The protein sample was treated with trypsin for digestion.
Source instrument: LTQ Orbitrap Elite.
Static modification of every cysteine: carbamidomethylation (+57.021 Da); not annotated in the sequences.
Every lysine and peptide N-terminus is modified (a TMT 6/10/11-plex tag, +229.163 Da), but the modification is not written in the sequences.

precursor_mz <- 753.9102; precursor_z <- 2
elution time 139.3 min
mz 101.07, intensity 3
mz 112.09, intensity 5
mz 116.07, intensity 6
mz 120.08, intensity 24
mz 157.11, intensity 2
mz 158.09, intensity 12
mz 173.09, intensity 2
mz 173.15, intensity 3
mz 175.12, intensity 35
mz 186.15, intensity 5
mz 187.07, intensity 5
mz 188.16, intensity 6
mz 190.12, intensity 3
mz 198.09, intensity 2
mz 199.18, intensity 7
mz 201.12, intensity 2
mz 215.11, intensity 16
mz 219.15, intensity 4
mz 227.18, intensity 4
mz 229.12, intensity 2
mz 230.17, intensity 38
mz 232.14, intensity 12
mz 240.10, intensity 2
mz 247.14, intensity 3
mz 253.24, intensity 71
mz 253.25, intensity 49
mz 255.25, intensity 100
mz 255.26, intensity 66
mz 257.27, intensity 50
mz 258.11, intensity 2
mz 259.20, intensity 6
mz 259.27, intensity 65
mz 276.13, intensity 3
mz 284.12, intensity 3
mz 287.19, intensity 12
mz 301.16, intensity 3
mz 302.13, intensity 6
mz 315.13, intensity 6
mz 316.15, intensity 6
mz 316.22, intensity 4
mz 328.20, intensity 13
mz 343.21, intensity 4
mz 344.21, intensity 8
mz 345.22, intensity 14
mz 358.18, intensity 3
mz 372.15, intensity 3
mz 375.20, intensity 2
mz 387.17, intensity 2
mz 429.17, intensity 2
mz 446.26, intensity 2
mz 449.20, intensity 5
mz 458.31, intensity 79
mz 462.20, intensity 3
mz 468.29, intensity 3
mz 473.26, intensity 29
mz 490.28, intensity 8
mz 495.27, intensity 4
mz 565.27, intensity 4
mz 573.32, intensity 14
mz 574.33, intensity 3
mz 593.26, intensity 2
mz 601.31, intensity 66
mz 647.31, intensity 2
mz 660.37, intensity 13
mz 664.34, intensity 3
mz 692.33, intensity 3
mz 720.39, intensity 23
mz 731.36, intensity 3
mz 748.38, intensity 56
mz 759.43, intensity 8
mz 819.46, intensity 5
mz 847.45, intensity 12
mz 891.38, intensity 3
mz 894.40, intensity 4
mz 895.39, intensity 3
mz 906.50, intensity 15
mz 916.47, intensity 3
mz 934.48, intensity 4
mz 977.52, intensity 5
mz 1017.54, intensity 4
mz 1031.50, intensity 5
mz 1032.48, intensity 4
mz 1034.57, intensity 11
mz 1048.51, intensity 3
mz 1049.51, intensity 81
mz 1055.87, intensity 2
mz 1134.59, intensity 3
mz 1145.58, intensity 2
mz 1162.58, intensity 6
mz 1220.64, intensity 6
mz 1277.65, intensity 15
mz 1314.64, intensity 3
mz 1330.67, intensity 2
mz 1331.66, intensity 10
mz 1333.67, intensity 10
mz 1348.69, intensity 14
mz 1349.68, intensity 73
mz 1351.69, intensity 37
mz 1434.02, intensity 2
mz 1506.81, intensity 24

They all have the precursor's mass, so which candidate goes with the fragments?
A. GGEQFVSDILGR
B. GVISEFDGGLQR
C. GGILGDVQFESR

A
Looking at matched b and y ions, we get 17 for A, 4 for B and 4 for C.

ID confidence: 99%
Ions assigned:
ion	m/z
immonium Q	101.07
immonium R-NH3	112.09
immonium F	120.08
y1-H2O	157.11
y1-NH3	158.09
y1	175.12
y2-NH3	215.11
whole tag	230.17
y2	232.14
a1	259.20
int VSD-H2O	284.12
b1	287.19
int VSD	302.13
int GEQ	315.13
int SDI	316.15
a2	316.22
y3-NH3	328.20
b2	344.21
y3	345.22
int QFV	375.20
int FVSD	449.20
y4	458.31
int GEQF	462.20
b3	473.26
a4	573.32
b4	601.31
y6	660.37
a5	720.39
b5-NH3	731.36
b5	748.38
y7	759.43
a6	819.46
b6	847.45
y8	906.50
b7-H2O	916.47
b7	934.48
y9-NH3	1017.54
b8-H2O	1031.50
b8-NH3	1032.48
y9	1034.57
b8	1049.51
y11	1220.64
p	1506.81